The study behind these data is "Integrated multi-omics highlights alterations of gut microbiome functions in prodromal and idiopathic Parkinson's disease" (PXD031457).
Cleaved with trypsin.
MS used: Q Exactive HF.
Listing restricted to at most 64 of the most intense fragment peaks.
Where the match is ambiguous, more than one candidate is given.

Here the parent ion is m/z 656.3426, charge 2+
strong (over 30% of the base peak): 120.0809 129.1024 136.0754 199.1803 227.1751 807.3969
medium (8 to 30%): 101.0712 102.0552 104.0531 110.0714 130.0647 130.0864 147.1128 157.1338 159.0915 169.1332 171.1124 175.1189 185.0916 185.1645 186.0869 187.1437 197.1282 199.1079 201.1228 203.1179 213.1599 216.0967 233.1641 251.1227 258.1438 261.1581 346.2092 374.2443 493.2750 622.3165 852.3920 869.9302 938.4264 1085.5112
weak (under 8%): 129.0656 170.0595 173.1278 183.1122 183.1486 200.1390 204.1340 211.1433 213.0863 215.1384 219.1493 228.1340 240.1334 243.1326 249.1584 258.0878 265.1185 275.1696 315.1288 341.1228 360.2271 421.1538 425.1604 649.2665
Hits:
#1 LLFMGQEFAQK | secure
Molecular formula: C61H94N14O16S; Monoisotopic mass: 1310.6693 Da; Mass error: +1.0 ppm; Intensity explained: 53%; Backbone bonds with an ion: 8 of 10; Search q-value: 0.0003; Neutral mass: 1310.671 Da
Peak labels:
147.1128 → y1
275.1696 → y2
346.2092 → y3
493.2750 → y4
622.3165 → y5
807.3969 → y7
938.4264 → y8
1085.5112 → y9
227.1751 → b2
374.2443 → b3
129.1024 → y1-H2O
130.0864 → y1-NH3
258.1438 → y2-NH3
199.1803 → a2
186.0869 → int(GQ)
233.1641 → int(LF-CO)
261.1581 → int(LF)
315.1288 → int(GQE)
101.0712 → imm(Q)
102.0552 → imm(E)
104.0531 → imm(M)
120.0809 → imm(F)